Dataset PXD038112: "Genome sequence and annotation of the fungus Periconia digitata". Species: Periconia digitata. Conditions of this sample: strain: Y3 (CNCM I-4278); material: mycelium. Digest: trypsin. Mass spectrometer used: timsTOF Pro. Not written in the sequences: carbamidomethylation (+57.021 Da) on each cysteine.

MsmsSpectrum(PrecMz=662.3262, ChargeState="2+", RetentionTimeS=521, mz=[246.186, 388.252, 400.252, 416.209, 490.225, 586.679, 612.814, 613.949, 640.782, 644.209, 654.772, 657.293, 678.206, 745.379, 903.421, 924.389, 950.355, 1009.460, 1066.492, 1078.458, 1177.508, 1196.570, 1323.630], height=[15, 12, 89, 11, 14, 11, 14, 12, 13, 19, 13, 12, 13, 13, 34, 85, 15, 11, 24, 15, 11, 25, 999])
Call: KEYSATEDPGVK 0.90
Modifications: none | Backbone bonds with an ion: 6 of 11 | Species: Periconia digitata | Observed mass: 1322.638 Da | Order not fixed by the main ion series: K1-E2, S4-A5, T6-D8, P9-G10
Matched peaks: y2 246.186, y4 400.252, y7 745.379, y9 903.421, y10 1066.492, b8 924.389, b10 1078.458, b11 1177.508, b4-H2O 490.225, precursor 1323.630